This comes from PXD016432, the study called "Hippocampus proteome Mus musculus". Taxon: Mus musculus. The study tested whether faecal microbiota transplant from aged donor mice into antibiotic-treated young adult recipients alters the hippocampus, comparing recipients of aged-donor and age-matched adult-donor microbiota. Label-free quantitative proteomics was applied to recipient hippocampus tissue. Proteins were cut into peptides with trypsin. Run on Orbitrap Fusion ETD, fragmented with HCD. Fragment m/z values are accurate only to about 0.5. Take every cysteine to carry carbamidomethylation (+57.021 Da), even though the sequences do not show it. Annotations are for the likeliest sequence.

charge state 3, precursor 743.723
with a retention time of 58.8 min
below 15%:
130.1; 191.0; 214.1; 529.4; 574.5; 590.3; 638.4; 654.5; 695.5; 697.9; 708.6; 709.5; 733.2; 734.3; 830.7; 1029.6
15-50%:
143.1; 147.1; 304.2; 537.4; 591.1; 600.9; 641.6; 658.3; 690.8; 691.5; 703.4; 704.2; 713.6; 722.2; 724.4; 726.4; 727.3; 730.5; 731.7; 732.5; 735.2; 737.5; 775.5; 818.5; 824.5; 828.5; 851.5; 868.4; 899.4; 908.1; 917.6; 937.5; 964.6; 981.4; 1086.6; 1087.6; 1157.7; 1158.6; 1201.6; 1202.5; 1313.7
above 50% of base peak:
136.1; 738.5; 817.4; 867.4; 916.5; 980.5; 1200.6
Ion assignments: 980.5 [b10]; 136.1 [imm(Y)]; 916.5 [y8]; 817.4 [y7]; 867.4 [b9]; 1200.6 [b12]; 981.4 [b10 iso1]; 1086.6 [y10]; 917.6 [y8 iso1]; 1201.6 [b12 iso1]; 818.5 [y7 iso1]; 1087.6 [y10 iso1]; 868.4 [b9 iso1]; 703.4 [y6]; 600.9 [b12^2+]; 143.1 [b1]; 147.1 [y1]; 537.4 [b5]; 724.4 [a8]; 828.5 [b16^2+]; 899.4 [y8-NH3]; 1313.7 [b13]; 638.4 [b6]; 697.9 [b14-H2O^2+]; 130.1 [y1-NH3]; 1029.6 [y9]; 695.5 [b7]; 574.5 [y5]
Peptide: (+43.01)-VGSHITGGDIYGIVNENSLIK, about even, 40%